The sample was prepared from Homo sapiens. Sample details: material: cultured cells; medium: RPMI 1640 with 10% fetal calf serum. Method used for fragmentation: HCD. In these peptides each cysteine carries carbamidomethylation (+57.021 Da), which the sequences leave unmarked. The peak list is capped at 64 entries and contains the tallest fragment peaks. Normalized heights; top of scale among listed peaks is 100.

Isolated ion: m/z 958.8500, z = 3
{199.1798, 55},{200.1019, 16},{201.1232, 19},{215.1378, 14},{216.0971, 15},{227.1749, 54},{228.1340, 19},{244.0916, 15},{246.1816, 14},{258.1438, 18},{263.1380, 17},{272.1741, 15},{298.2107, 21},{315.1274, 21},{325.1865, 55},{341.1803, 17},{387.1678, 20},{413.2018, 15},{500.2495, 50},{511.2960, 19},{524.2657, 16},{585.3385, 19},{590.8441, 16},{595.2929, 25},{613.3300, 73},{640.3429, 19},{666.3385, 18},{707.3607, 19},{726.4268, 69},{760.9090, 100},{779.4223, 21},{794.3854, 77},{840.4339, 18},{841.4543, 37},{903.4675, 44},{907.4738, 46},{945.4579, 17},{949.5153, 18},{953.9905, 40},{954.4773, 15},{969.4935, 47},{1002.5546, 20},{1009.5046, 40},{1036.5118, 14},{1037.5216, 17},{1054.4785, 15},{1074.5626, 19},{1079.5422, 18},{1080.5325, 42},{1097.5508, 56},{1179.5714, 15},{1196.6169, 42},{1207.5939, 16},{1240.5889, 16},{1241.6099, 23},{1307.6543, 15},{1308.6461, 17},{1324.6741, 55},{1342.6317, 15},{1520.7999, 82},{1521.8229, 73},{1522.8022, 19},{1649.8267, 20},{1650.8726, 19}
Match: LLAEWLIQTGVEPVQVQETVENHLK selected as M+1
ID confidence: probable
Formula: C130H209N33O40 | Theoretical neutral mass: 2872.5335 Da | Bonds covered: 14 of 24 | Protein: Negative elongation factor C/D (NELFCD, Q8IXH7) | Protein positions: 96-120 | Precursor neutral mass: 2873.528 Da (M+1 peak) | Order not fixed by the main ion series: E4-W5, I7-Q8, G10-V11, P13-V14, E18-V20, N22-K25
Peak assignments:
- 199.1798: a2
- 201.1232: int(TV)
- 216.0971: int(EN-CO)
- 227.1749: b2
- 228.1340: int(VQ)
- 244.0916: int(EN)
- 258.1438: int(TGV)
- 298.2107: b3
- 325.1865: int(PVQ)
- 500.2495: int(LAEW)
- 511.2960: y4
- 585.3385: a5
- 613.3300: b5
- 640.3429: y5
- 760.9090: y13++
- 903.4675: y16++
- 953.9905: y17++
- 969.4935: y8
- 1009.5046: y18-NH3++
- 1074.5626: y19++
- 1079.5422: y9-H2O
- 1080.5325: y9-NH3
- 1097.5508: y9
- 1196.6169: y10
- 1324.6741: y11
- 1520.7999: y13
- 1649.8267: y14